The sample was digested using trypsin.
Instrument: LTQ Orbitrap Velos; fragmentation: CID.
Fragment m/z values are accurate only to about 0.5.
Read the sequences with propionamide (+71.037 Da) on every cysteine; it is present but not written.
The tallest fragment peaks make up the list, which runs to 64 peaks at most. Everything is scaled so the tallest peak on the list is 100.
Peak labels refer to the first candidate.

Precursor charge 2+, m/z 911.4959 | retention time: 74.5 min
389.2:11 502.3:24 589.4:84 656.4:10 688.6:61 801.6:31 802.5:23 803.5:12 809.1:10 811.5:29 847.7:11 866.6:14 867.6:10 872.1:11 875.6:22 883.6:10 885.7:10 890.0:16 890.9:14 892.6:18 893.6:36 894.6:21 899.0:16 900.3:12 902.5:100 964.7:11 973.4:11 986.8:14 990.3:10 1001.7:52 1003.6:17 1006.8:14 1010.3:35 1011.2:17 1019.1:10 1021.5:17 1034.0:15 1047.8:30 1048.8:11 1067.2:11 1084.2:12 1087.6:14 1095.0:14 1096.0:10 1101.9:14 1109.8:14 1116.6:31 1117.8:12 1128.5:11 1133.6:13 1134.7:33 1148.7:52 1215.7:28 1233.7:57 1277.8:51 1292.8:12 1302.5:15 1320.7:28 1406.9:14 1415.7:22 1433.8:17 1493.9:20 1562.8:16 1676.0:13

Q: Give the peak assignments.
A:
- y3, 389.2
- y4, 502.3
- y5, 589.4
- y6, 688.6
- y7, 801.6
- y9, 1001.7
- y10, 1148.7
- y11, 1277.8
- y12, 1406.9
- y13, 1493.9
- y14(2+), 811.5
- b9, 1021.5
- b10, 1134.7
- b11, 1233.7
- b12, 1320.7
- b13, 1433.8
- b14, 1562.8
- b15, 1676.0
- b6-H2O, 656.4
- b9-H2O, 1003.6
- b10-H2O, 1116.6
- b11-H2O, 1215.7
- b13-H2O, 1415.7

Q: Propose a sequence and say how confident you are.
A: SLQSEEFVTLVSLEIK (confidence 0.99)

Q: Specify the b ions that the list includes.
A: b9, b10, b11, b12, b13, b14 and b15.

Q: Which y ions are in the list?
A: y3, y4, y5, y6, y7, y9, y10, y11, y12, y13 and y14.

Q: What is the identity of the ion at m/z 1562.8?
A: Assignment for m/z 1562.8: b14, i.e. the first 14 residues (SLQSEEFVTLVSLE), charge 1+.